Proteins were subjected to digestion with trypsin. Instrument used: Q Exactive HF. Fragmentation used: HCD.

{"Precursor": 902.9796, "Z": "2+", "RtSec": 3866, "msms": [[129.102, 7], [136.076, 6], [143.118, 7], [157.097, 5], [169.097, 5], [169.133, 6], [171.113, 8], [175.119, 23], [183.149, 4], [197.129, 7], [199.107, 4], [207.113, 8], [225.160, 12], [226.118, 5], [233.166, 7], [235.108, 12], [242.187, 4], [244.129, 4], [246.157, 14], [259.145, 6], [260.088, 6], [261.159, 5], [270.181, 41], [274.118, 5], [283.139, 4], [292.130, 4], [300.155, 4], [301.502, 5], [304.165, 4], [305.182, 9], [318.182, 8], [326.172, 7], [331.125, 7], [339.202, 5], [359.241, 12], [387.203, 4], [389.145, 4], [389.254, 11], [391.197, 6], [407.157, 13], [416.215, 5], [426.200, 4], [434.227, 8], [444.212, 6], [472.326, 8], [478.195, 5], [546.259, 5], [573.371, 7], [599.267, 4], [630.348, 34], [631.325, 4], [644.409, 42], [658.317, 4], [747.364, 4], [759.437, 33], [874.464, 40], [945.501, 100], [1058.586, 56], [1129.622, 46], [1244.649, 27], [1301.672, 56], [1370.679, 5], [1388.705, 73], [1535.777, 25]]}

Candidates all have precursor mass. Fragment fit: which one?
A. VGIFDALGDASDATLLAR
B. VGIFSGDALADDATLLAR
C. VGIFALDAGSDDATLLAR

Candidate B: VGIFSGDALADDATLLAR. Matched ions (b and y): 11 for A, 18 for B and 12 for C.

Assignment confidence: almost certain, 99%
Fragment assignments: a2 (129.102), int. GI-CO (143.118), b2 (157.097), int. GI (171.113), y1 (175.119), int. FS-CO (207.113), int. IF-CO (233.166), int. FS (235.108), a3 (242.187), y2 (246.157), int. SGD (260.088), int. IF (261.159), b3 (270.181), int. FSG-H2O (274.118), int. FSG (292.130), int. DAL (300.155), int. GIF (318.182), int. SGDA (331.125), y3 (359.241), int. FSGD (407.157), y4 (472.326), y5 (573.371), y6 (644.409), b7-H2O (658.317), b8 (747.364), y7 (759.437), y8 (874.464), y9 (945.501), y10 (1058.586), y11 (1129.622), y12 (1244.649), y13 (1301.672), y14 (1388.705), y15 (1535.777)